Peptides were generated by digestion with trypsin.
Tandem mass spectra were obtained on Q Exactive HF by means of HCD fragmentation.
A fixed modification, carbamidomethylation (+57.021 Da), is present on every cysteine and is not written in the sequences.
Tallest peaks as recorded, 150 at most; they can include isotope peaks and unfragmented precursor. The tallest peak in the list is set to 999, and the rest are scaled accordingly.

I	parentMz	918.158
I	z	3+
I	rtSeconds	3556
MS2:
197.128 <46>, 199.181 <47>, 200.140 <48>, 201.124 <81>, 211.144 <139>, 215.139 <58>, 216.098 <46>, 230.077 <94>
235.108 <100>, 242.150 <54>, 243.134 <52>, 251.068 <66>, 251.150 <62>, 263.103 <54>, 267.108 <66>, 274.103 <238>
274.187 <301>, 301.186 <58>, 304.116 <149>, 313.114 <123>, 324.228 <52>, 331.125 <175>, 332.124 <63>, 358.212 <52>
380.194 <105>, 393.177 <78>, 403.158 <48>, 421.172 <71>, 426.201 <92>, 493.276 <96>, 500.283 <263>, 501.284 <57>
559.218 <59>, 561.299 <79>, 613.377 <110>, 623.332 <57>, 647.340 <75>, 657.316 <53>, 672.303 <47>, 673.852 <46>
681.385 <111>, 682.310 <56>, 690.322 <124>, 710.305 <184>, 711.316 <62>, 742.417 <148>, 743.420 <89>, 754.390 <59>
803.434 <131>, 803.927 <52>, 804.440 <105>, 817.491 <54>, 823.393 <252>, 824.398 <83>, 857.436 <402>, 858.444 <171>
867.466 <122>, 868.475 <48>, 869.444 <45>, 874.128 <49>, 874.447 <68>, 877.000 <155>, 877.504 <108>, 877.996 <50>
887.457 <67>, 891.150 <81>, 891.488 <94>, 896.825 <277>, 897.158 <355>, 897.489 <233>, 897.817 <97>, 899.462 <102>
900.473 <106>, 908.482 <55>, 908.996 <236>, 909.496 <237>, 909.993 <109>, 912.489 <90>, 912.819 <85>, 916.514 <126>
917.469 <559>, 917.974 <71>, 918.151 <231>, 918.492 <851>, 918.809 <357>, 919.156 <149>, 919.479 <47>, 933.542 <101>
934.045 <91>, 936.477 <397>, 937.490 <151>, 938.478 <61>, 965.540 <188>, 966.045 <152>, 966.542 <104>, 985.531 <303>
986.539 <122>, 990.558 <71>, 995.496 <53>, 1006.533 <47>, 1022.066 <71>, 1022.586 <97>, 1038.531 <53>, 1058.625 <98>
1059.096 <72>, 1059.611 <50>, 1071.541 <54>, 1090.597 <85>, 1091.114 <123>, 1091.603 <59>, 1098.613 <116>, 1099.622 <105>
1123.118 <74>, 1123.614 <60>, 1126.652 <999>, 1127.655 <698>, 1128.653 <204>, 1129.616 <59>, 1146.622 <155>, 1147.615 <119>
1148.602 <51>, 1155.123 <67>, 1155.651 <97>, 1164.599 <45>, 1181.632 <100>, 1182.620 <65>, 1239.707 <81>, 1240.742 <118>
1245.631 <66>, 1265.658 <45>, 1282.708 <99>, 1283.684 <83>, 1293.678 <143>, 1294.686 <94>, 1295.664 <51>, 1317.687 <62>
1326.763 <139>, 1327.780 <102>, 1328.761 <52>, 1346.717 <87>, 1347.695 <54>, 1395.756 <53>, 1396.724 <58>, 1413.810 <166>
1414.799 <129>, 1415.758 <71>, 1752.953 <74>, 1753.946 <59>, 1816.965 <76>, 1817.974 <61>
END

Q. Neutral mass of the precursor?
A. It comes to 2751.452 Da, via (m/z − 1.00728) × 3.

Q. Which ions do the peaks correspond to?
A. 857.436 y7+, 936.477 b8+, 897.158 p-CH4SO+++ isotope, 985.531 y8+, 274.187 y2+, 896.825 p-CH4SO+++, 500.283 y4+, 823.393 b7+, 909.496 y15++ isotope, 908.996 y15++, 897.489 p-CH4SO+++ 2nd isotope, 965.540 y16++, 710.305 b6+, 331.125 b3+, 858.444 y7+ isotope, 1146.622 b10+, 877.000 y15-CH4SO++, 966.045 y16++ isotope, 742.417 y6+, 1293.678 b11+, 313.114 b3-H2O+, 986.539 y8+ isotope, 1147.615 b10+ isotope, 1098.613 y9+, 613.377 y5+, 909.993 y15++ 2nd isotope, 877.504 y15-CH4SO++ isotope, 900.473 y15-NH3++, 380.194 int(IEH), 1099.622 y9+ isotope, 966.542 y16++ 2nd isotope, 933.542 y16-CH4SO++, 1282.708 y11-CH4SO+, 897.817 p-CH4SO+++ 3rd isotope, 493.276 y8++, 1294.686 b11+ isotope, 230.077 b2+, 426.201 b4-H2O+, 934.045 y16-CH4SO++ isotope, 912.489 p-NH3+++, 743.420 y6+ isotope, 1346.717 y11+, 1090.597 y18++, 912.819 p-NH3+++ isotope, 824.398 b7+ isotope, 1816.965 y15+, 647.340 b11++, 1022.066 y17++, 1155.123 y19++, 1245.631 y10+, 1817.974 y15+ isotope, 501.284 y4+ isotope, 623.332 y10++, 908.482 a8+, 324.228 int(LLP), 358.212 int(PLF), 673.852 y11++

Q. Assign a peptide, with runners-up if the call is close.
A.
1. DNTIEHLLPLFLTM[+15.9949]LKDEIPEVR - 99%

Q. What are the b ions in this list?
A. b2, b3, b6, b7, b8, b10 and b11.